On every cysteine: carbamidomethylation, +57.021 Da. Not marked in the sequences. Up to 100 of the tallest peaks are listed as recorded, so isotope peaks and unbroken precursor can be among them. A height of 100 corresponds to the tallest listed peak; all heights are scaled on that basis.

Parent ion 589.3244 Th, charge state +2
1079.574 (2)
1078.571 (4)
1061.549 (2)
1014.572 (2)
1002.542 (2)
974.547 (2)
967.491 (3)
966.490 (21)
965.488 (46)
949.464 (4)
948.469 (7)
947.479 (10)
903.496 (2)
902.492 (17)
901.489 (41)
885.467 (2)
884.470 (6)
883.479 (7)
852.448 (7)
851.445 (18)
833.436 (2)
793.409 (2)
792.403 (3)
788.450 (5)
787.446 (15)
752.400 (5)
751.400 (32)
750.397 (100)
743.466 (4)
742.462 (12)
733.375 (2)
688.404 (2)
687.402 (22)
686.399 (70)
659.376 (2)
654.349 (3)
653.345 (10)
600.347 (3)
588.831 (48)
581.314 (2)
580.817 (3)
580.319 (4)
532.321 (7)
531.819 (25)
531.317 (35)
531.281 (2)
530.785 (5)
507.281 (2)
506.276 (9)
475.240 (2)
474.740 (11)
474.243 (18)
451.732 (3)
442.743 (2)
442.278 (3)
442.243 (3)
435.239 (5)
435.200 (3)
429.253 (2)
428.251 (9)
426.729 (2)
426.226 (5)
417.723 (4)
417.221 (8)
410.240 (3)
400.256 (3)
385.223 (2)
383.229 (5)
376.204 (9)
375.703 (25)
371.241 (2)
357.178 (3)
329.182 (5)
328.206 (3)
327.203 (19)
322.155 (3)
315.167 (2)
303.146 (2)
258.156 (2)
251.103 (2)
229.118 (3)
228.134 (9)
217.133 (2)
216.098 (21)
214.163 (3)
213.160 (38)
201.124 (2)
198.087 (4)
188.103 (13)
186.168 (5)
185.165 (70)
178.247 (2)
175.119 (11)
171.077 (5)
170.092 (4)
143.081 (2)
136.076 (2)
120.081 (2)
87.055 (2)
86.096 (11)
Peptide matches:
1. VLNTPFALM(ox)R - high
PTMs: oxidation on M9 | Chemical formula: C53H88N14O14S | Mass error: +1.5 ppm | Bonds covered: 9 of 9 | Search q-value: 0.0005 | Specificity: one end was not made by the enzyme
Peaks accounted for: 86.10 imm(L/I), 87.06 imm(N), 120.08 imm(F), 175.12 y1, 185.17 a2, 186.17 a2 13C, 188.10 int NT-28, 198.09 int NT-18, 213.16 b2, 214.16 b2 13C, 216.10 int NT, 228.13 int LN, 258.16 y2-64, 322.16 y2, 327.20 b3, 328.21 b3 13C, 329.18 int LNT, 371.24 y3-64, 375.70 y6(2+), 376.20 y6(2+) 13C, 400.26 a4, 410.24 b4-18, 417.22 y7-18(2+), 417.72 y7-18(2+) 13C, 426.23 y7(2+), 426.73 y7(2+) 13C, 428.25 b4, 429.25 int PFAL, 435.24 y3, 442.28 y4-64, 474.24 y8-18(2+), 474.74 y8-18(2+) 13C, 475.24 y8-18(2+) 13C2, 506.28 y4, 507.28 y4 13C, 530.79 y9-18(2+), 580.32 p-18(2+), 580.82 p-18(2+) 13C, 581.31 p-18(2+) 13C2, 653.35 y5, 654.35 y5 13C, 686.40 y6-64, 687.40 y6-64 13C, 688.40 y6-64 13C2, 733.38 y6-17, 750.40 y6, 751.40 y6 13C, 752.40 y6 13C2, 787.45 y7-64, 788.45 y7-64 13C, 833.44 y7-18, 851.45 y7, 852.45 y7 13C, 901.49 y8-64, 902.49 y8-64 13C, 903.50 y8-64 13C2, 947.48 y8-18, 948.47 y8-17, 949.46 y8-17 13C, 965.49 y8, 966.49 y8 13C, 967.49 y8 13C2, 1014.57 y9-64, 1061.55 y9-17, 1078.57 y9, 1079.57 y9 13C

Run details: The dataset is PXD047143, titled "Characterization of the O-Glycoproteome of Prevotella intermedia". The sample material stems from Prevotella intermedia ATCC 25611 = DSM 20706. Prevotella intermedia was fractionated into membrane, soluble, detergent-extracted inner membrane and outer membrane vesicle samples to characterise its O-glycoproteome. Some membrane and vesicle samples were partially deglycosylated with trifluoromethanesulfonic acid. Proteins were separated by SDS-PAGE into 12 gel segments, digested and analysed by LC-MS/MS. Sample details: strain: ATCC 25611. The protease used was trypsin. Measurements were performed with Orbitrap Fusion Lumos as the instrument.